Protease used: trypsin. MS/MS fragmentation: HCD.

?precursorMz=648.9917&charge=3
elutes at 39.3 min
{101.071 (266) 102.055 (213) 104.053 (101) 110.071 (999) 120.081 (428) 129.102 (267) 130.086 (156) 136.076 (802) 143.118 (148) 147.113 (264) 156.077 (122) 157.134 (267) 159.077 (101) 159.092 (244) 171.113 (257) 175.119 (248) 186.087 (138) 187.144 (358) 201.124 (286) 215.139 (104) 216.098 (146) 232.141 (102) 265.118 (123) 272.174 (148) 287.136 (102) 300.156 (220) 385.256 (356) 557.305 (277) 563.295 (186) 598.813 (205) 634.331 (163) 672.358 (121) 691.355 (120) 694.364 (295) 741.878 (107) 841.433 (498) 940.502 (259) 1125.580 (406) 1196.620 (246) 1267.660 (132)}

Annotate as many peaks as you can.
110.071,imm(H)
136.076,imm(Y)
841.433,y7
120.081,imm(F)
1125.580,y10
385.256,y3
694.364,y6
557.305,y5
101.071,imm(Q)
940.502,y8
171.113,b2
175.119,y1
1196.620,y11
300.156,b3
102.055,imm(E)
598.813,y11(2+)
563.295,y10(2+)
634.331,y12(2+)
143.118,a2
272.174,y2
216.098,TN internal
186.087,NA internal
1267.660,y12
265.118,YT internal
691.355,y13(2+)
741.878,y14(2+)
287.136,TNA internal

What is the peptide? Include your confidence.
#1 IGEYTNAAGQVFHGDIPR 99%

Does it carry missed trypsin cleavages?
None present.